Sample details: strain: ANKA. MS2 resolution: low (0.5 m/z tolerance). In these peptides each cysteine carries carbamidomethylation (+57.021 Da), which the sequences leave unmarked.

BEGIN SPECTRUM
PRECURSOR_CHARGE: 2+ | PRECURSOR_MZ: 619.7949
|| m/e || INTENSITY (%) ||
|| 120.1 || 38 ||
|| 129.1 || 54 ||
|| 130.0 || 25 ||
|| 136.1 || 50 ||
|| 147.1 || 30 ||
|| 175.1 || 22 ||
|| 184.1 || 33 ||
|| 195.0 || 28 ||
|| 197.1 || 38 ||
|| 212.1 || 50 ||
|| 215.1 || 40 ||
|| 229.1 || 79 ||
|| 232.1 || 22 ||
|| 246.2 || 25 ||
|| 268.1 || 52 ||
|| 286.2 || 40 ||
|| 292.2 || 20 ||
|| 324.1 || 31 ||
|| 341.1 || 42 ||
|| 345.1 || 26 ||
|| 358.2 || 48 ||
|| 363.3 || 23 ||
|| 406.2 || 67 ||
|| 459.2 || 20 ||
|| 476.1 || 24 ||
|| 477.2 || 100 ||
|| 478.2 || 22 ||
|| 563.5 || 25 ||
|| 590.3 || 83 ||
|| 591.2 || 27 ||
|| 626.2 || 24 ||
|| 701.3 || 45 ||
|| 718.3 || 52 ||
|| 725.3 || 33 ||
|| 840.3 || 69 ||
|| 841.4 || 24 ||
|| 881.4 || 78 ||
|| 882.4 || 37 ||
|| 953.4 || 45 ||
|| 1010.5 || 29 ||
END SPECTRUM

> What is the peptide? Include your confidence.
NNEYQLACVK
Estimated confidence: almost certain, 99%

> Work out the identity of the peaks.
129.1  y1-18
136.1  immonium Y
147.1  y1
212.1  b2-17
229.1  b2
246.2  y2
341.1  b3-17
358.2  b3
406.2  y3
459.2  y4-18
477.2  y4
478.2  y4 iso1
590.3  y5
591.2  y5 iso1
718.3  y6
881.4  y7
882.4  y7 iso1
1010.5  y8